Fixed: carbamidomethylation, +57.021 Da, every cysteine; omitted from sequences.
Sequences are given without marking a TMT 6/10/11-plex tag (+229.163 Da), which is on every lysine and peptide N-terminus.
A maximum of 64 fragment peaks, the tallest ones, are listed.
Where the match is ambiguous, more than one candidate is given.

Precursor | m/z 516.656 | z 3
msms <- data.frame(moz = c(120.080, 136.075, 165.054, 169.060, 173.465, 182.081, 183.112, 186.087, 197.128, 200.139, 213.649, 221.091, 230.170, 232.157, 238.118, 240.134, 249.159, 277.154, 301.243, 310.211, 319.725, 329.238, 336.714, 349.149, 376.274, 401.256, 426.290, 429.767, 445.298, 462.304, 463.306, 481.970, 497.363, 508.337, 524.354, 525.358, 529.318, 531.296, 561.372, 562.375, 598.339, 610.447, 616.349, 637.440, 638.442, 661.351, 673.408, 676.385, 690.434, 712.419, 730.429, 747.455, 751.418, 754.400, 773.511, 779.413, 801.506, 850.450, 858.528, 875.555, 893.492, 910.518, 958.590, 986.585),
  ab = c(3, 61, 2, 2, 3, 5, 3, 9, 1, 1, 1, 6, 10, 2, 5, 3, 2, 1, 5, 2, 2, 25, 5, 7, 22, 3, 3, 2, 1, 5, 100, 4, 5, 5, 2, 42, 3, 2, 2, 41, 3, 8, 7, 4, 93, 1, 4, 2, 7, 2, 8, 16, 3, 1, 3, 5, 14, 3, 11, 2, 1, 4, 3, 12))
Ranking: {"VPVLYGQVSK": "99%"}
Modifications: only the fixed ones
Chemical formula: C67[13C]8H124N14[15N]2O18
From protein: Dtdp-4-dehydrorhamnose reductase-like protein (CTHT_0028600, G0S7S0)
Location: 167-176
Neutral mass: 1546.946 Da
Matched peaks:
* 376.274 = y1
* 463.306 = y2
* 232.157 = y2++
* 562.375 = y3
* 690.434 = y4
* 747.455 = y5
* 910.518 = y6
* 329.238 = b1
* 426.290 = b2
* 525.358 = b3
* 638.442 = b4
* 801.506 = b5
* 858.528 = b6
* 986.585 = b7
* 445.298 = y2-H2O
* 673.408 = y4-NH3
* 336.714 = y4-H2O++
* 730.429 = y5-NH3
* 893.492 = y6-NH3
* 301.243 = a1
* 497.363 = a3
* 610.447 = a4
* 773.511 = a5
* 958.590 = a7
* 186.087 = internal GQ
* 197.128 = internal PV
* 221.091 = internal YG
* 249.159 = internal LY-CO
* 277.154 = internal LY
* 310.211 = internal PVL
* 349.149 = internal YGQ
* 136.075 = imm(Y)
* 230.170 = cleaved tag

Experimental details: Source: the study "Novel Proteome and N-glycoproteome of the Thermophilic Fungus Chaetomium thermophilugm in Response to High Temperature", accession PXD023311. organism=Thermochaetoides thermophila. The digesting enzyme was trypsin. Fragmentation by HCD; spectra measured on Q Exactive Plus.